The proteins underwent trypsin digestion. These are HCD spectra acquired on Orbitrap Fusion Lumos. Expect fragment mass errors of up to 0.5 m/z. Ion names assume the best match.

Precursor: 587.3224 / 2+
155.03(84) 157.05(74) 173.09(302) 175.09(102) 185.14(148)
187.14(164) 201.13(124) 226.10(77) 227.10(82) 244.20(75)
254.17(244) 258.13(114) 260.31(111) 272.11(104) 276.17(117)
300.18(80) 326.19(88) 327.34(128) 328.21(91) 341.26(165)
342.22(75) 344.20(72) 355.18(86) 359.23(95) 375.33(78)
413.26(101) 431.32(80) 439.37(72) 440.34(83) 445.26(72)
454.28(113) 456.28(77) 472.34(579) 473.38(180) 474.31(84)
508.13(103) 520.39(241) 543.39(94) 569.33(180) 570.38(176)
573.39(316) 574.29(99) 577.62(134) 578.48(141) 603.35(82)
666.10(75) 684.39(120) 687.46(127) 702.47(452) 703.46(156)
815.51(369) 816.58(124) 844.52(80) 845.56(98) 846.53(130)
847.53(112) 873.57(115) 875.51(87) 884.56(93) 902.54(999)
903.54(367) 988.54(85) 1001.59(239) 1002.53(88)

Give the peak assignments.
276.17 y2 | 375.33 y3 | 573.39 y5 | 702.47 y6 | 815.51 y7 | 902.54 y8 | 1001.59 y9 | 173.09 b2 | 272.11 b3 | 359.23 b4 | 884.56 y8-H2O | 254.17 b3-H2O | 341.26 b4-H2O | 244.20 a3 | 454.28 b5-H2O or y4-H2O | 472.34 y4 or b5 | 684.39 b7-H2O or y6-H2O | 578.48 precursor-H2O^2 | 574.29 y5 isotope | 703.46 y6 isotope | 816.58 y7 isotope | 903.54 y8 isotope | 1002.53 y9 isotope

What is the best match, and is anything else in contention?
ATVSIETPVEK
Estimated confidence: 99%
Could also be: none in contention

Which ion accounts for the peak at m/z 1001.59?
Peak m/z 1001.59 -> y9: the last 9 residues (VSIETPVEK), charge 1+.

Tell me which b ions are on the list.
b2, b3 and b4.